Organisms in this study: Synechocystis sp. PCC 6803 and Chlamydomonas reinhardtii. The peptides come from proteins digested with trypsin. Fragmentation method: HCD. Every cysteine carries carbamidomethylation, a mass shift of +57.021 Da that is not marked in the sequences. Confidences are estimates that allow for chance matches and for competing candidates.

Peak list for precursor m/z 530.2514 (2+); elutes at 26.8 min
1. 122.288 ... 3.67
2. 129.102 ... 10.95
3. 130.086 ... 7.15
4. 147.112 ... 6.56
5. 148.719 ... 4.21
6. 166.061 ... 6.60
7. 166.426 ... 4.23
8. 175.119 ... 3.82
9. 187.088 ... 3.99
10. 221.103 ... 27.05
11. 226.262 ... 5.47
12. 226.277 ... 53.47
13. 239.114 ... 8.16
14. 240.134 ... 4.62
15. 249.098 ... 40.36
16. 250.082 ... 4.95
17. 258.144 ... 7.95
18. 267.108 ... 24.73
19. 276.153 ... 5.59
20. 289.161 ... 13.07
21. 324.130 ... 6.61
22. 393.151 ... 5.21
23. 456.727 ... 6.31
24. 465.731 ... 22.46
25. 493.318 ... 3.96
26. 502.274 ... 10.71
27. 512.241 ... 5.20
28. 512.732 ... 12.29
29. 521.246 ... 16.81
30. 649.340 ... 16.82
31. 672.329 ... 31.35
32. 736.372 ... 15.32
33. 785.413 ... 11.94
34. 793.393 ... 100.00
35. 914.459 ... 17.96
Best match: EHGSFNVGGR 0.99
PTMs: none
Explained intensity: 55%
Bond coverage: 7 of 9
Order not fixed by the main ion series: N6-V7
Fragment matches: 175.119 y1, 239.114 a2, 249.098 b2-H2O, 267.108 b2, 289.161 y3, 324.130 b3, 393.151 b4-H2O, 456.727 y9-H2O²⁺, 465.731 y9²⁺, 502.274 y5, 521.246 p-H2O²⁺, 649.340 y6, 736.372 y7, 793.393 y8